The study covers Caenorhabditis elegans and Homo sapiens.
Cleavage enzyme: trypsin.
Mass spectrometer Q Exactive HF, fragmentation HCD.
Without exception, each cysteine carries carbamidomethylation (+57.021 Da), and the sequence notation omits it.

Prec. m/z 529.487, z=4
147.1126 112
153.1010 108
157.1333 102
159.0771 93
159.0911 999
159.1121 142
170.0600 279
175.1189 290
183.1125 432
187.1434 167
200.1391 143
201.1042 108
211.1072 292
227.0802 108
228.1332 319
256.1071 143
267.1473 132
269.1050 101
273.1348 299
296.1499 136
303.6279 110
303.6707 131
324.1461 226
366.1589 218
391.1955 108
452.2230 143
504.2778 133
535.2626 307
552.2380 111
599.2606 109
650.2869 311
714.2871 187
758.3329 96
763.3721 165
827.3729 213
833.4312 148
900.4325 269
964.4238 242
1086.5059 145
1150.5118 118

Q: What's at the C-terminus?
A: R, that is, arginine.

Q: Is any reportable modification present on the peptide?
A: Yes, the peptide carries oxidation on M13.

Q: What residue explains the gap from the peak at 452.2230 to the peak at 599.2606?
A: With a residue mass of 147.0354, methionine (M) with oxidation matches the gap of 147.0376.

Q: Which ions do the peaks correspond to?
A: 159.0911 [W immonium]; 228.1332 [b2]; 650.2869 [y5-CH4SO]; 535.2626 [y4-CH4SO]; 211.1072 [b2-NH3]; 175.1189 [y1]; 900.4325 [y7-CH4SO]; 964.4238 [y7]; 366.1589 [internal-PMH]; 827.3729 [y6]; 714.2871 [y5]; 763.3721 [y6-CH4SO]; 1086.5059 [y8-CH4SO]; 452.2230 [y3]; 200.1391 [a2]; 1150.5118 [y8]; 552.2380 [internal-PMHW]; 599.2606 [y4]; 758.3329 [y11++]

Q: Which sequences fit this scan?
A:
1. LNWGEPMHWHLDM[Oxidation]YNR, probability 0.99

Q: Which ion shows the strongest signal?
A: m/z 159.0911 is W immonium: the immonium ion of tryptophan.

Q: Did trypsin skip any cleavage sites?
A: The peptide contains none.